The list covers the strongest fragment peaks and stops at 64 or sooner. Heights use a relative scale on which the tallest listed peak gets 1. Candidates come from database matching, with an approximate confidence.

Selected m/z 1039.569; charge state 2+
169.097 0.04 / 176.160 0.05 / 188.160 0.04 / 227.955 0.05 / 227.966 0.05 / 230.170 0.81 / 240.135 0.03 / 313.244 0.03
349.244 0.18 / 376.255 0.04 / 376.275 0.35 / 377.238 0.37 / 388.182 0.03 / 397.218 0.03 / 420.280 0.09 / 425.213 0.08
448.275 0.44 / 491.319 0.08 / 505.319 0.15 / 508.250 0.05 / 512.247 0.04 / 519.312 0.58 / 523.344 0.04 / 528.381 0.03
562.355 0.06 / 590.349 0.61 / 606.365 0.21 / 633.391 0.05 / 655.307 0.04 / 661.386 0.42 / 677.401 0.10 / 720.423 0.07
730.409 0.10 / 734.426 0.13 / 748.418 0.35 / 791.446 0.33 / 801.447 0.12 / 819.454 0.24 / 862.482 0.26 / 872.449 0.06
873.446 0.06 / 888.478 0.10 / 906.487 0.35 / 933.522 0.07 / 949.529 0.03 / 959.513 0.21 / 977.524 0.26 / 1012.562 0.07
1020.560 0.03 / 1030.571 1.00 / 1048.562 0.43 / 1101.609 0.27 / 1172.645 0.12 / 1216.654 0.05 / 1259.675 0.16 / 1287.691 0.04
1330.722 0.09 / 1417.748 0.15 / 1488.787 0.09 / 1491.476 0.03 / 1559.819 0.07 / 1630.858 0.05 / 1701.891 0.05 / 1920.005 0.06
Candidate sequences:
* [+229.1629]-FAAAASASAAPAAGGATEK[+229.1629] - confident, 99%
Monoisotopic mass: 2077.1210 Da
Share of listed intensity explained: 93%
Source protein: Large ribosomal subunit protein uL10 (RpLP0, P19889)
Residues whose order the peaks leave open: none
Matched peaks:
1030.571: y9
230.170: intact tag
590.349: b4
519.312: b3
448.275: b2
1048.562: b10
661.386: b5
377.238: b1
748.418: b6
376.275: y1
906.487: b8
791.446: y6
1101.609: y10
977.524: b9
862.482: y7
819.454: b7
606.365: y3
959.513: b9-18
349.244: a1
1259.675: y12
505.319: y2
1417.748: y14
734.426: y5
801.447: b7-18
1172.645: y11
677.401: y4
730.409: b6-18
888.478: b8-18
1488.787: y15
420.280: a2
1330.722: y13
491.319: a3
425.213: PAAGGA internal
720.423: a6
933.522: y8
1559.819: y16
1012.562: y9-18
562.355: a4
1701.891: y18
1216.654: b12
1630.858: y17
633.391: a5
1287.691: b13
169.097: AP internal
949.529: a9
240.135: AAP internal
1020.560: a10

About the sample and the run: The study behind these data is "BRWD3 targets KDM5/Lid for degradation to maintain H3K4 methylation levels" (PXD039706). The material is from Drosophila melanogaster. Sample details: material: embryos; time: 18-24 h after egg laying; extract: anti-HA immunoprecipitation; mixed conditions: BRWD3-HA IP and Oregon-R control IP, 3 replicates each. The proteins were cleaved with trypsin. Spectra were acquired by HCD fragmentation; the instrument was Orbitrap Fusion.